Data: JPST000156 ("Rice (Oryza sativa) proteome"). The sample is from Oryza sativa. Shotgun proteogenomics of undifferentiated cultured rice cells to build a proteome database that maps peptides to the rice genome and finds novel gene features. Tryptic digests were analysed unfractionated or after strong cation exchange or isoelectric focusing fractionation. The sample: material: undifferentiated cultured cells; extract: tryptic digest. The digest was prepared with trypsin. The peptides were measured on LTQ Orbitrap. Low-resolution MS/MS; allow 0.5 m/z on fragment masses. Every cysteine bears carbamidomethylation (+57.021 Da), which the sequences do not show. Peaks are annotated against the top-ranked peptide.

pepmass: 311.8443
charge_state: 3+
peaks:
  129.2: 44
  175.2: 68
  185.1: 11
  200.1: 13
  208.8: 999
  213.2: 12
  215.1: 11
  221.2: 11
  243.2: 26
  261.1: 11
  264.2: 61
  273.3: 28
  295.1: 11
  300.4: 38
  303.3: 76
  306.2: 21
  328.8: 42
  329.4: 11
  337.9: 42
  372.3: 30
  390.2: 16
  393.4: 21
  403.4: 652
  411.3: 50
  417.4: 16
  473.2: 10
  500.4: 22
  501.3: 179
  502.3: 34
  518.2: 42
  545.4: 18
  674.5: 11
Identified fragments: y1 (175.2); y2 (303.3); y3++ (208.8); y4 (545.4); y4++ (273.3); y5 (674.5); y5++ (337.9); y6++ (403.4); b4 (518.2); y5-H2O++ (328.8); b2-NH3 (243.2); b3-NH3 (372.3); b4-NH3 (501.3); b4-NH3 isotope (502.3)
Proposed peptide: KMEELKR 99%
Modifications: none | Share of listed intensity explained: 85% | Bond coverage: 6 of 6 | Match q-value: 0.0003 | Precursor neutral mass: 932.511 Da | Residues whose order the peaks leave open: none